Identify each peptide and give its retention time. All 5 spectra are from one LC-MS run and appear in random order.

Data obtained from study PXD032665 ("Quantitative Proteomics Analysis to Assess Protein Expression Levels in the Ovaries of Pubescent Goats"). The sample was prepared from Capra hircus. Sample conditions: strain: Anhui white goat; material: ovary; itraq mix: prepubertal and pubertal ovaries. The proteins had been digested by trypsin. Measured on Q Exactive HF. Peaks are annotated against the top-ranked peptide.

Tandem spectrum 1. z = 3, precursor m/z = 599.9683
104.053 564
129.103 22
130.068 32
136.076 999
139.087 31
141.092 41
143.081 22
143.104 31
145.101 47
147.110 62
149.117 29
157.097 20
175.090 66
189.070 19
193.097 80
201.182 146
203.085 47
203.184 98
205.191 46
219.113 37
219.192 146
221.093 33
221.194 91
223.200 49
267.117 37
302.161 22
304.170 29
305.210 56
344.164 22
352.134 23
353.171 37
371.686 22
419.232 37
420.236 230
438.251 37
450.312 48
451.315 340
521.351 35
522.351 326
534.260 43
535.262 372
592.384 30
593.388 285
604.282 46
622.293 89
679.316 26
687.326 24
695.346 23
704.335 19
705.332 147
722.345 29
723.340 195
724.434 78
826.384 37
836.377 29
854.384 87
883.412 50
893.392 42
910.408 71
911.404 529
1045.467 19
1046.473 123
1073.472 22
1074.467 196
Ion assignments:
ion	m/z
immonium M	104.05
immonium Y	136.08
int. AA	143.08
int. MA-CO	175.09
int. MG	189.07
int. GY-CO	193.10
int. MA	203.09
int. GY	221.09
cleaved tag	305.21
b(1)	420.24
y(1)	451.32
y(2)	522.35
b(2)	535.26
y(3)	593.39
b(3)-H2O	604.28
b(3)	622.29
a(4)	695.35
b(4)-H2O	705.33
b(4)	723.34
y(4)	724.43
a(5)	826.38
b(5)-H2O	836.38
b(5)	854.38
a(6)	883.41
b(6)-H2O	893.39
b(6)	911.40
a(7)	1046.47
b(7)	1074.47
Suggested sequence: (+304.21)-DN(+0.98)STMGYMAAK(+304.21) - 0.99
Eluted at 33.2 min

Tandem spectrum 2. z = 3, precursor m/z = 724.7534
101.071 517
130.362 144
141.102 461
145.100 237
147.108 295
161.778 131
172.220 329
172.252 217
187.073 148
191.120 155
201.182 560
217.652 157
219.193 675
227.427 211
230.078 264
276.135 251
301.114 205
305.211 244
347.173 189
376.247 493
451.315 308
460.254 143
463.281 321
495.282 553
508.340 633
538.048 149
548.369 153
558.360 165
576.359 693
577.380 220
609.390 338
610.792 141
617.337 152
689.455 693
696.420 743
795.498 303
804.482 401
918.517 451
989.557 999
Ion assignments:
ion	m/z
immonium Q	101.07
y(1)-NH3++	217.65
int. N(+0.98)N	230.08
int. FQ	276.14
int. N(+0.98)NA	301.11
cleaved tag	305.21
int. AFQ	347.17
b(1)	376.25
y(1)	451.32
int. AFQL	460.25
b(2)	463.28
y(2)	508.34
a(3)	548.37
b(3)-H2O	558.36
b(3)	576.36
y(3)	609.39
b(4)	689.46
y(4)	696.42
y(5)	795.50
b(5)	804.48
b(6)	918.52
b(7)	989.56
Suggested sequence: (+304.21)-ASLIN(+0.98)NAFQLVSTGK(+304.21) - 0.95
Eluted at 51.4 min

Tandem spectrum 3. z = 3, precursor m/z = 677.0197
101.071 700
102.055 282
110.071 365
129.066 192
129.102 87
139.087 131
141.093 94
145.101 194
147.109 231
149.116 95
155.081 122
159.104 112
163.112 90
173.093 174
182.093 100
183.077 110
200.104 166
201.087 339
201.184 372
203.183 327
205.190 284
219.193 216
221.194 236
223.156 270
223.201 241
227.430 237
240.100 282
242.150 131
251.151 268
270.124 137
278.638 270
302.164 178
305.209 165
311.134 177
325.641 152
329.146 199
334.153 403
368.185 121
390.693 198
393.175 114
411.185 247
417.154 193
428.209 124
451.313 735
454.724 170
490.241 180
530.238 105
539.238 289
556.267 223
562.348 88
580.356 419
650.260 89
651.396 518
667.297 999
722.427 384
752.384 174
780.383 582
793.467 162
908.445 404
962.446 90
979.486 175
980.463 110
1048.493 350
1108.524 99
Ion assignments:
ion	m/z
immonium Q	101.07
immonium E	102.06
immonium H	110.07
int. AE-CO	173.09
int. AE-H2O	183.08
int. QA	200.10
int. AE	201.09
a(2)	223.16
int. QL	242.15
b(2)	251.15
b(4)++	270.12
int. QAE-H2O	311.13
b(5)-NH3++	325.64
int. QAE	329.15
b(5)++	334.15
b(6)++	390.69
b(3)-H2O	393.18
b(3)	411.19
int. C(+57.02)QQ	417.15
y(1)	451.31
b(7)++	454.72
b(8)++	490.24
int. LC(+57.02)QQ	530.24
b(4)	539.24
y(2)-H2O	562.35
y(2)	580.36
b(5)-NH3	650.26
y(3)	651.40
b(5)	667.30
y(4)	722.43
a(6)	752.38
b(6)	780.38
y(5)	793.47
b(7)	908.45
b(8)-NH3	962.45
b(8)	979.49
b(9)	1108.52
Suggested sequence: HLC(+57.02)QQLQAEQAAAEK(+304.21) - 0.99
Eluted at 28.3 min

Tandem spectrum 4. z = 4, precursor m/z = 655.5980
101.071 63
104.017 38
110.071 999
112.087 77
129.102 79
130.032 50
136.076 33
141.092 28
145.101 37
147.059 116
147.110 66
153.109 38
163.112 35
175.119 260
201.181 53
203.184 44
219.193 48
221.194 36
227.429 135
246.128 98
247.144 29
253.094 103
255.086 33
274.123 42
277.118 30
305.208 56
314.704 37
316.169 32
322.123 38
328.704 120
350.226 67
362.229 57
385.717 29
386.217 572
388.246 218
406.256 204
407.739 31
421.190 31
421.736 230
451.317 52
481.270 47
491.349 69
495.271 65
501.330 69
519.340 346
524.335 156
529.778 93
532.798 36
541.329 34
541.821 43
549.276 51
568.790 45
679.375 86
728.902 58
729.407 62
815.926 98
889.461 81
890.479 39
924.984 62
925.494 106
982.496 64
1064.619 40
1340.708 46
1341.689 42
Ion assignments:
ion	m/z
immonium Q	101.07
immonium H	110.07
immonium R-NH3	112.09
y(1)	175.12
int. C(+71.04)V-CO	246.13
int. VF	247.14
int. HD	253.09
int. C(+71.04)V	274.12
int. FE	277.12
int. FC(+71.04)	322.12
b(3)++	328.70
b(4)++	386.22
b(1)	406.26
int. FC(+71.04)V	421.19
b(5)++	421.74
a(2)	491.35
b(6)++	495.27
b(2)-H2O	501.33
b(2)	519.34
y(4)-NH3	524.34
y(9)-NH3++	532.80
y(11)++	679.38
y(12)++	728.90
y(12)++ iso1	729.41
y(13)++	815.93
y(14)++	889.46
y(15)++	924.98
y(16)++	982.50
y(11)-NH3	1340.71
Suggested sequence: (+304.21)-TLHDAFC(+71.04)VFEQNQGLPLRR - 0.90
Eluted at 48.1 min

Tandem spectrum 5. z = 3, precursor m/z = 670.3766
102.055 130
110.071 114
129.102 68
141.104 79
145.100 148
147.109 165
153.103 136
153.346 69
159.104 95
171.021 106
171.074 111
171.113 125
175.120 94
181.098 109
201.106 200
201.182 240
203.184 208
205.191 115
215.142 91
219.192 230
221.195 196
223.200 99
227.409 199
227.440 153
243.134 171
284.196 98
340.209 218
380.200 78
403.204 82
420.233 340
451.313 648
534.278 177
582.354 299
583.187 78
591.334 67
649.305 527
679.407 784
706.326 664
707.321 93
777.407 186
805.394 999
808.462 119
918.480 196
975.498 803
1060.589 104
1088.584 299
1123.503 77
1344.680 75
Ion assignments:
ion	m/z
immonium E	102.06
int. IG	171.11
int. LE	243.13
int. IGL	284.20
y(3)++	340.21
b(1)	420.23
y(1)	451.31
b(2)	534.28
y(2)	582.35
b(3)	649.31
y(3)	679.41
b(4)	706.33
b(5)	805.39
b(6)	918.48
b(7)	975.50
a(8)	1060.59
b(8)	1088.58
Suggested sequence: (+304.21)-DNN(+0.98)GVIGLLEPMK(+304.21) - 0.99
Eluted at 52.1 min